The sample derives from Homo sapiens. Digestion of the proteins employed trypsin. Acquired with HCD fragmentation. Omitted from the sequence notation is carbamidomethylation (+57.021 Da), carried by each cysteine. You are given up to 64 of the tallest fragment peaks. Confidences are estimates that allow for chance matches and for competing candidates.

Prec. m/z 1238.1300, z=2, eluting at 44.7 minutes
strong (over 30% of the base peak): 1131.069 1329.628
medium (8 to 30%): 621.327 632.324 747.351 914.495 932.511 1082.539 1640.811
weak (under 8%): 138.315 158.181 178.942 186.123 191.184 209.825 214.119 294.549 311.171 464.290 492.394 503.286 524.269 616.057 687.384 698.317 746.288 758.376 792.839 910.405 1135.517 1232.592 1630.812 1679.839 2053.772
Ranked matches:
* NVPPPSIEPLTPPPQYDEVQEK picked at isotope +1 90%
Mods: none
Formula: C112H172N26O37
Theoretical neutral mass: 2473.2377 Da
Cleavages seen: 10 of 21
Source protein: Transmembrane protein 51 (TMEM51, Q9NW97)
Precursor neutral mass: 2474.245 Da (M+1 peak)
Residues whose order the peaks leave open: N1-V2, P4-E8, P9-T11, P14-Q15, V19-K22
Fragment ions: [(1131.07, "y20++"), (1329.63, "y11"), (621.33, "PPPSIE internal"), (1082.54, "y19++"), (632.32, "y5"), (1640.81, "y14"), (747.35, "y6"), (1232.59, "y10"), (186.12, "a2"), (503.29, "y4"), (1135.52, "y9"), (311.17, "b3"), (698.32, "PPPQYD internal"), (910.41, "y7"), (524.27, "PPSIE internal"), (687.38, "b7-H2O"), (214.12, "b2")]